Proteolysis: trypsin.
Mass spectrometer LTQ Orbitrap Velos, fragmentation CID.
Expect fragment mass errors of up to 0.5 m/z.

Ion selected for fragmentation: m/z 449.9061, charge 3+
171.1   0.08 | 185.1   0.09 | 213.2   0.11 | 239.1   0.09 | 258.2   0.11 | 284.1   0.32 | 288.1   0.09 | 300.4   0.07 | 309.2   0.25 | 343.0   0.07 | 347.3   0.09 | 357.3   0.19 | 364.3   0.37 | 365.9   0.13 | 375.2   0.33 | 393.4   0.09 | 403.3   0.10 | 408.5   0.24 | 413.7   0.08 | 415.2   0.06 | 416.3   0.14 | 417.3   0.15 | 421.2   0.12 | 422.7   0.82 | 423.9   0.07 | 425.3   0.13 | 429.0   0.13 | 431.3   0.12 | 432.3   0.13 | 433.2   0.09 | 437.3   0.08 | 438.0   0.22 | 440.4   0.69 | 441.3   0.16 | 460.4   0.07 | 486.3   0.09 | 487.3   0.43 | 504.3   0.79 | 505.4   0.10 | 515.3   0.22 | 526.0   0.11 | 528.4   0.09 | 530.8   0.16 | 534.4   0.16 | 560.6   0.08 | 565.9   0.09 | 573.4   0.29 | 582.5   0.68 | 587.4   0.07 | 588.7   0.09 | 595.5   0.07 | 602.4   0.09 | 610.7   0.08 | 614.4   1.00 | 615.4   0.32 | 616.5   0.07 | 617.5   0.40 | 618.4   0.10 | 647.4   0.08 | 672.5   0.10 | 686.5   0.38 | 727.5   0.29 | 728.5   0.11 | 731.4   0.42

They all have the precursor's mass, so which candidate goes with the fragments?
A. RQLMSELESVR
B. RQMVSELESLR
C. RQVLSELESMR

RQMVSELESLR, listed as B. How many b and y ions match? 2 for A, 16 for B and 4 for C.

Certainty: 0.99
Peak identities: {"422.7": "b7++", "504.3": "y4+", "487.3": "b8++", "731.4": "b6+", "617.5": "y5+", "375.2": "y3+", "309.2": "y5++", "515.3": "b4+", "357.3": "y3-H2O+ or b6-H2O++", "530.8": "b9++", "417.3": "y7++", "416.3": "b3+", "258.2": "b4++", "618.4": "y5+ isotope", "505.4": "y4+ isotope", "288.1": "y2+", "602.4": "b5+", "300.4": "y5-H2O++"}